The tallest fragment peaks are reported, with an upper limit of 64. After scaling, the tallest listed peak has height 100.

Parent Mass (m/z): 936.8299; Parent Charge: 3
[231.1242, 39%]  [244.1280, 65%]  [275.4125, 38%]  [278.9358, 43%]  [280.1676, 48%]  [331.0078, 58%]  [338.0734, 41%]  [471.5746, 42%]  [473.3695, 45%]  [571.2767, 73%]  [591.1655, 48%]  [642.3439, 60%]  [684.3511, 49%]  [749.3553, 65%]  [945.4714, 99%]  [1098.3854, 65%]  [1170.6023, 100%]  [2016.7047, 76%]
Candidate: SPLQELYNPIQLELSNTAILHQMR (60%)
Ions assigned: 280.1676: b3-18; 571.2767: y4; 642.3439: y11^2; 684.3511: y5; 945.4714: b8; 1170.6023: y10

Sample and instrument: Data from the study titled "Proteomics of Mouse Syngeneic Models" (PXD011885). The sample comes from Mus musculus. The sample: strain: LLCsr; tumor type: lung cancer; extract: membrane-enriched fraction. The digestion used trypsin. The peptide ions were fragmented by HCD; the mass spectrometer was Q Exactive.